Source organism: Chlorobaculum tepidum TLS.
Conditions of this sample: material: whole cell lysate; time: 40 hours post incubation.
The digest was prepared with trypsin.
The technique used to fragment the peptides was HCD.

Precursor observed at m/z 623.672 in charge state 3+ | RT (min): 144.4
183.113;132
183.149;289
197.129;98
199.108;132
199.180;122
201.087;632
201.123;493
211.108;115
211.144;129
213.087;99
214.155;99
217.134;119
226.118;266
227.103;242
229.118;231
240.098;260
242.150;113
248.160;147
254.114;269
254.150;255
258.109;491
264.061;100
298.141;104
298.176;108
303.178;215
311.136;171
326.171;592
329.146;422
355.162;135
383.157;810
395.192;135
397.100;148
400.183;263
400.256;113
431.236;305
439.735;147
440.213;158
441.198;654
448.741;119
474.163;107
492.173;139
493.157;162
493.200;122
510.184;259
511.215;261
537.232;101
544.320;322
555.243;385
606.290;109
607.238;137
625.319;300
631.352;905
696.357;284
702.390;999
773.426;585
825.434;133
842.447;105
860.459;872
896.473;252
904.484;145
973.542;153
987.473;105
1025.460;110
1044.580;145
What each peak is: y(2) +QR = 303.178; y(3) +Q = 431.236; y(4) +L = 544.320; y(5) +S = 631.352; y(6) +A = 702.390; y(7) +A = 773.426; y(8) +S = 860.459; y(9) +L = 973.542; y(10) +A = 1044.580; b(2) +LS = 201.123; b(3) +P = 298.176; b(8) = 825.434; b(9) +A = 896.473; y(8)-H2O = 842.447; b(2)-H2O = 183.113; int. PEV = 326.171; int. PEVD = 441.198; int. PEVDIA = 625.319
Potential peptides:
* LSPEVDIAALSAASLQQR [0.99]
Chemical formula: C80H137N23O28
Bonds covered: 11 of 17
Protein: Outer membrane efflux protein, putative (CT1347, Q8KCR6)
Organism: Chlorobaculum tepidum
Neutral mass: 1867.994 Da
Order not shown by the fragments: L1-S2, E4-A8, Q17-R18